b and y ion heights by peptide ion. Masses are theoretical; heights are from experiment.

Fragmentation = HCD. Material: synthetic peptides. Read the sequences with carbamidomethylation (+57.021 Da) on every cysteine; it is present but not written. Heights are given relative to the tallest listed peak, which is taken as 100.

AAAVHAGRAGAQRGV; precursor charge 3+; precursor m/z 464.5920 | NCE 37
540.2945 <100> (y11++); 471.7650 <69> (y10++); 625.3472 <45> (y13++); 143.0815 <36> (b2+);
589.8287 <30> (y12++); 214.1186 <28> (b3+); 436.2465 <15> (y9++); 660.8658 <12> (y14++);
658.3631 <7> (y7+); 587.3260 <5> (y6+); 175.1077 <2> (y2+); 450.2459 <2> (b5+);
459.2674 <2> (y4+); 530.3045 <2> (y5+); 531.2836 <2> (b12++); 118.0863 <1> (y1+);
331.2088 <1> (y3+); 407.7357 <1> (y8++)

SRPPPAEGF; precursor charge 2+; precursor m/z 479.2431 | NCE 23
735.3784 <100> (b7+); 223.1077 <77> (y2+); 714.3457 <74> (y7+); 792.3999 <55> (b8+);
244.1404 <53> (b2+); 166.0863 <47> (y1+); 606.3358 <43> (b6+); 396.7036 <27> (b8++);
368.1928 <15> (b7++); 352.1503 <10> (y3+); 268.1530 <4> (b5++); 520.2402 <4> (y5+);
303.6715 <3> (b6++); 617.2930 <3> (y6+); 341.1932 <2> (b3+); 438.2459 <2> (b4+);
219.6266 <1> (b4++)

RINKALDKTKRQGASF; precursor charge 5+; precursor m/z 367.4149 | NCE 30
384.2354 <100> (b3+); 166.0863 <89> (y1+); 292.1874 <89> (b5++); 512.3303 <89> (b4+);
406.2429 <81> (b7++); 270.1924 <72> (b2+); 527.6497 <52> (b14+++); 520.8142 <37> (b9++);
470.2903 <19> (b8++); 583.3674 <18> (b5+); 511.7907 <16> (y9++); 348.7294 <13> (b6++);
253.1183 <12> (y2+); 503.9706 <12> (b13+++); 811.4785 <10> (b7+); 256.6688 <6> (b4++);
441.2456 <6> (y12+++); 442.2773 <3> (b11+++); 484.9634 <3> (b12+++); 347.5452 <2> (b9+++)

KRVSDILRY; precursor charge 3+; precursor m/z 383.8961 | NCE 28
451.2664 <100> (y3+); 564.3504 <27> (y4+); 338.1823 <19> (y2+); 511.2931 <18> (y8++);
293.6690 <14> (b5++); 586.3307 <13> (b5+); 679.3774 <9> (y5+); 282.6788 <4> (y4++);
182.0812 <3> (y1+); 226.1368 <3> (y3++); 766.4094 <3> (y6+); 236.1555 <2> (b4++);
350.2110 <2> (b6++); 471.3038 <2> (b4+); 699.4148 <2> (b6+); 484.8036 <1> (b8++)

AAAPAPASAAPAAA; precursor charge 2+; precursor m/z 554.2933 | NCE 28
329.1819 <100> (y4+); 161.0921 <88> (y2+); 779.4046 <65> (b10+); 947.4945 <60> (b12+);
708.3675 <47> (b9+); 143.0815 <45> (b2+); 637.3304 <45> (b8+); 214.1186 <42> (b3+);
382.2085 <42> (b5+); 400.2191 <40> (y5+); 726.3781 <39> (y9+); 311.1714 <38> (b4+);
876.4574 <27> (b11+); 550.2984 <13> (b7+); 894.4680 <9> (y11+); 471.2562 <8> (y6+)

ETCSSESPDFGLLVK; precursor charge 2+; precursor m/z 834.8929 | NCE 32
888.5189 <100> (y8+); 975.5510 <75> (y9+); 1191.6256 <48> (y11+); 1278.6576 <43> (y12+);
676.4392 <40> (y6+); 1104.5935 <38> (y10+); 147.1128 <26> (y1+); 359.2653 <25> (y3+);
529.3708 <21> (y5+); 246.1812 <17> (y2+); 391.1282 <10> (b3+); 231.0975 <9> (b2+);
472.3493 <9> (y4+); 1438.6882 <9> (y13+); 791.4662 <8> (y7+); 444.7631 <3> (y8++);
478.1602 <2> (b4+); 488.2791 <2> (y9++)